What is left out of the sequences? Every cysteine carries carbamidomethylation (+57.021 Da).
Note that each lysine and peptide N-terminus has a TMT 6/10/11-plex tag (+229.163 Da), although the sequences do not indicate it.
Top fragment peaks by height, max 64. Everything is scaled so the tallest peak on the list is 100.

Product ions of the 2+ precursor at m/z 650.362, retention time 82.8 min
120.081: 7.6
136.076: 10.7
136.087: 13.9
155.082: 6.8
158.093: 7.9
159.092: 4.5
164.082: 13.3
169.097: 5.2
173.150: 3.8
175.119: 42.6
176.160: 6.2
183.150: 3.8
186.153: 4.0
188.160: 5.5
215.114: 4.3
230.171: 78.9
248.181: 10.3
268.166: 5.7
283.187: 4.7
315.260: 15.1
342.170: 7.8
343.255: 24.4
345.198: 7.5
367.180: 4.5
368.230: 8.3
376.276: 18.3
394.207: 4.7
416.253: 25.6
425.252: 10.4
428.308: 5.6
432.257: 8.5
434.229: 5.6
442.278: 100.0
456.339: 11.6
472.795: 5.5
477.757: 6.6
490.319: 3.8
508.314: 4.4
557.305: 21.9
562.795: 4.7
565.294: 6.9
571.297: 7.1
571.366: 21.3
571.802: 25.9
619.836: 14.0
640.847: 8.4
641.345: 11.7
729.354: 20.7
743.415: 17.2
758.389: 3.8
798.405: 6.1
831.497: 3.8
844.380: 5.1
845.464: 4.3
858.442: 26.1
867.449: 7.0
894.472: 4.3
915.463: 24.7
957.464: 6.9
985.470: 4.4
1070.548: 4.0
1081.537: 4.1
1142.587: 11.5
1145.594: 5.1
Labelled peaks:
y1+ 175.119
y4+ 442.278
y5+ 557.305
y7+ 729.354
y8+ 844.380
y9+ 957.464
b1+ 343.255
b2+ 456.339
b3+ 571.366
b5+ 743.415
b6+ 858.442
b7+ 915.463
y1-NH3+ 158.093
y3-NH3+ 368.230
y4-NH3+ 425.252
a1+ 315.260
internal-GP 155.082
internal-GPL 268.166
whole tag 230.171
First choice: LLDGDDGPLR, 99%
PTMs: only the fixed ones; Matched intensity: 57%; Bonds covered: 7 of 9; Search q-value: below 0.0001; Protein match: Copine-6 (Cpne6, Q9Z140); Position in protein: 481-490; Taxon: Mus musculus; Measured neutral mass: 1298.709 Da; Residues whose order the peaks leave open: G4-D5, P8-L9

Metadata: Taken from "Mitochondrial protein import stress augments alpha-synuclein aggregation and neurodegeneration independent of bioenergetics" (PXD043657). Biological source: Mus musculus. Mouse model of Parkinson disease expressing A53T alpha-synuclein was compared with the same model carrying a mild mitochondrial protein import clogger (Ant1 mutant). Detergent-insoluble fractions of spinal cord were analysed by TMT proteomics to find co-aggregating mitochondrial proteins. Experimental condition: material: spinal cord, Triton X-100 insoluble fraction; extract: 0.5% Triton X-100 insoluble fraction. Digest: trypsin. The spectra were recorded on Orbitrap Fusion Lumos.